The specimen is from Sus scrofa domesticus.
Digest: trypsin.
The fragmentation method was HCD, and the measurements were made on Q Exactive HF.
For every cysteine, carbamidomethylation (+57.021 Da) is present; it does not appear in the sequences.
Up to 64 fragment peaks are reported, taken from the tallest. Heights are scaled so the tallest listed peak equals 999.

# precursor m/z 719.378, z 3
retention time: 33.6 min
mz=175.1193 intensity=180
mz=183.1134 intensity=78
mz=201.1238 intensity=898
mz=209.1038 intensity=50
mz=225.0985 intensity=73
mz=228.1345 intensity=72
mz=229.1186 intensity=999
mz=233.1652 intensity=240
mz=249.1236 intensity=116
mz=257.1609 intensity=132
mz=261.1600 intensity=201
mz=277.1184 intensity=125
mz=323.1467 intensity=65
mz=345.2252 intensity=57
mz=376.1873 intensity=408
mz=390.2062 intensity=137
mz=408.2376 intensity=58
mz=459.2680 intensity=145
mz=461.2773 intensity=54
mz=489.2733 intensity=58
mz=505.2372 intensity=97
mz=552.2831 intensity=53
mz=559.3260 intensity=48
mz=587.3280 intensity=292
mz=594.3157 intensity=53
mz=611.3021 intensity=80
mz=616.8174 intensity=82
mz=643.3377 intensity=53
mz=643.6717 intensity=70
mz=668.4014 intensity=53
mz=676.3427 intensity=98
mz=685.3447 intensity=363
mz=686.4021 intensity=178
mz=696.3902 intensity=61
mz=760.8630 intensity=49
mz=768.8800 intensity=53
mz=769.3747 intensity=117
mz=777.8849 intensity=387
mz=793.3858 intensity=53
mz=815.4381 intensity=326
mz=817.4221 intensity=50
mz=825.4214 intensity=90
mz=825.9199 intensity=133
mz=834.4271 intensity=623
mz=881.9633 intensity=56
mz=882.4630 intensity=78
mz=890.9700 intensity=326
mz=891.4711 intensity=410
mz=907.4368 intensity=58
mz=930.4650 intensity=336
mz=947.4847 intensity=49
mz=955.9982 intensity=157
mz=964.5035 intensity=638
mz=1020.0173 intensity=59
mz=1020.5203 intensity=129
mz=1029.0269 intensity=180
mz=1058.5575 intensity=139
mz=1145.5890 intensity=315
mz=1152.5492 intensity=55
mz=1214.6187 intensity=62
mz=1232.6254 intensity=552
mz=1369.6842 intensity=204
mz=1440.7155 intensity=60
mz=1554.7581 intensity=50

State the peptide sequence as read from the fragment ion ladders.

Precursor record: m/z 719.378 | charge 3+ | neutral mass 2155.112 Da.

y ladder, read from the C-terminal end, beginning with water plus a proton (19.018):
y1 175.1193: +156.1015 = R
y3 345.2252: +170.1059 = a gap consistent with A + V, or G + L/I
y4 459.2680: +114.0428 = N
y5 587.3280: +128.0600 = Q
y6 686.4021: +99.0741 = V
y7 815.4381: +129.0360 = E
y8 930.4650: +115.0269 = D
y9 1058.5575: +128.0925 = K
y10 1145.5890: +87.0315 = S
y11 1232.6254: +87.0364 = S
y12 1369.6842: +137.0588 = H
y13 1440.7155: +71.0313 = A
y14 1554.7581: +114.0426 = N
MH+ exceeds the last y ion by 601.36, corresponding to an unread stretch

b series, reading in from the N-terminus, initial value a proton (1.007):
b2 229.1186: +228.1113 = a gap consistent with D + L/I, or E + V, or M + P
b3 376.1873: +147.0687 = F
b4 489.2733: +113.0860 = L/I

From b 489.2733, y 1554.7581 and the neutral mass: 113.10 = L/I

That gives <228.1113>FLLNAHSSKDEVQN<170.1059>R; these steps do not settle the rest. Any L could be I.

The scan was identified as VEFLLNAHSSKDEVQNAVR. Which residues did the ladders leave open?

228.1113: VE, 228.111 by calculation
170.1059: AV, 170.106 by calculation
Total: 2155.102 Da calculated, 2155.112 Da from the precursor.

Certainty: 0.99
Fragment annotation: 175.1193 [y1], 201.1238 [a2], 209.1038 [internal-AH], 225.0985 [internal-HS], 228.1345 [internal-LN], 229.1186 [b2], 233.1652 [internal-FL-CO], 249.1236 [internal-EF-CO], 257.1609 [y2-NH3], 261.1600 [internal-FL], 277.1184 [internal-EF], 323.1467 [internal-NAH], 345.2252 [y3], 376.1873 [b3], 390.2062 [internal-EFL], 459.2680 [y4], 461.2773 [a4], 489.2733 [b4], 587.3280 [y5], 594.3157 [y16^3], 616.8174 [y11^2], 643.3377 [y17^3], 643.6717 [y17^3 13C], 676.3427 [y12-H2O^2], 685.3447 [y12^2], 686.4021 [y6], 768.8800 [y14-H2O^2], 769.3747 [y14-NH3^2], 777.8849 [y14^2], 815.4381 [y7], 825.4214 [y15-H2O^2], 825.9199 [y15-NH3^2], 834.4271 [y15^2], 881.9633 [y16-H2O^2], 882.4630 [y16-NH3^2], 890.9700 [y16^2], 891.4711 [y16^2 13C], 930.4650 [y8], 955.9982 [y17-NH3^2], 964.5035 [y17^2], 1020.0173 [y18-H2O^2], 1020.5203 [y18-NH3^2], 1029.0269 [y18^2], 1058.5575 [y9], 1145.5890 [y10], 1214.6187 [y11-H2O], 1232.6254 [y11], 1369.6842 [y12], 1440.7155 [y13], 1554.7581 [y14]